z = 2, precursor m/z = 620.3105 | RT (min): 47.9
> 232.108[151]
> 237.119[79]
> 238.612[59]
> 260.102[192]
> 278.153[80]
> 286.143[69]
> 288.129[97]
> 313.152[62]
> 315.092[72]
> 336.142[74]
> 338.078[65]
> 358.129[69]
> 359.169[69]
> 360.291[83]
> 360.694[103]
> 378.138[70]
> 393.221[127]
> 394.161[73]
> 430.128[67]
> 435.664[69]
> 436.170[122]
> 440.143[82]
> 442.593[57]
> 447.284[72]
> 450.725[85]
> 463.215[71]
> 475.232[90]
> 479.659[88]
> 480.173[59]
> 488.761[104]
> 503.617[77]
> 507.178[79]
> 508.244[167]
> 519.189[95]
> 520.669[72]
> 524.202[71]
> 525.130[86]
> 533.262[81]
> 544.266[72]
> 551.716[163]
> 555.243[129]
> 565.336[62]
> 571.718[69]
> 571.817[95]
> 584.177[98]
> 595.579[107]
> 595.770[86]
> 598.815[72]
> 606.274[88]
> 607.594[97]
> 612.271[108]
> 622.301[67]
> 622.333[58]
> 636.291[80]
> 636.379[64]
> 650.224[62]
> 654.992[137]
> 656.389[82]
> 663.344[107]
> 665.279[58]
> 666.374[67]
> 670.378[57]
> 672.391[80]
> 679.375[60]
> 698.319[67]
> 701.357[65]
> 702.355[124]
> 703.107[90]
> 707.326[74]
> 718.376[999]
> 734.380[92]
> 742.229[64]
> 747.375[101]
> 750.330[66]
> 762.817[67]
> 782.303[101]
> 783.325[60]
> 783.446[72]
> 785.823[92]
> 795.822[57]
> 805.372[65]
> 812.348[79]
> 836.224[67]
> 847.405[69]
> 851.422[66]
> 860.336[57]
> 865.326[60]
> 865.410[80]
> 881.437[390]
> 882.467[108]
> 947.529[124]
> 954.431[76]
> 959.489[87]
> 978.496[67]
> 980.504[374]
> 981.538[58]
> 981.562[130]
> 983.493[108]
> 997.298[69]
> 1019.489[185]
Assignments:
y3 +FAR: 393.221
y4 +D: 508.244
y6 +PL: 718.376
y7 +Y: 881.437
y8 +V: 980.504
b2 +C[Carbamidomethyl]V: 260.102
b3 +V: 359.169
a2: 232.108
int PLDFA: 544.266
Match: C[Carbamidomethyl]VVYPLDFAR
Posterior probability: 0.99
Modifications: carbamidomethylation on C1; Mass error: -4.3 ppm; Cleavages seen: 5 of 9; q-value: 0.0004; Precursor neutral mass: 1238.606 Da; Specificity: one end was not made by the enzyme

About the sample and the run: The sample: organism: Macaca fascicularis; material: sperm. Enzyme used for proteolysis: trypsin. Note that the instrument was timsTOF Pro.